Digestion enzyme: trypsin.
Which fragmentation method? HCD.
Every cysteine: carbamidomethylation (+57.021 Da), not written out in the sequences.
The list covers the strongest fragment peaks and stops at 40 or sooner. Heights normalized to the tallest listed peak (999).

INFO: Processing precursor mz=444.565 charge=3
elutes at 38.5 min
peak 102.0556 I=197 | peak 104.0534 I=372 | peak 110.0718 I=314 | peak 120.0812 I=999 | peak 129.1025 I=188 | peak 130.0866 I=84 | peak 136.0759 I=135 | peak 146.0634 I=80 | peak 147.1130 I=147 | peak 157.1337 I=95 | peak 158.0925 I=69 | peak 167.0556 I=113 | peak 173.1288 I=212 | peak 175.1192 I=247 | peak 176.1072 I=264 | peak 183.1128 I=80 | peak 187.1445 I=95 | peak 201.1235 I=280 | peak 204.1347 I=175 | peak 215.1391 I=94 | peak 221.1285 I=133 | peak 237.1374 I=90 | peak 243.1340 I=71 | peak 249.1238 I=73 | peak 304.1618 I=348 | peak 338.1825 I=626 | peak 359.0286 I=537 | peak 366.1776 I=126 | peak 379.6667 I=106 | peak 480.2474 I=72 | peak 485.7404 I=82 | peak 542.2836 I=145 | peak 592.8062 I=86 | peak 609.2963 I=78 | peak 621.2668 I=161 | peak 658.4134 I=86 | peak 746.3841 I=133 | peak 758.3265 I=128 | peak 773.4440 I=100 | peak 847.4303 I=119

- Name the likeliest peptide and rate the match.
  FTLTYRPDYR
Certainty: very high

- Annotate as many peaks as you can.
  175.1192 is y1 | 338.1825 is y2 | 485.7404 is y7^2 | 542.2836 is y8^2 | 592.8062 is y9^2 | 249.1238 is b2 | 158.0925 is y1-NH3 | 221.1285 is a2 | 120.0812 is Imm-F | 136.0759 is Imm-Y

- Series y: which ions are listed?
  y1, y2, y7, y8 and y9.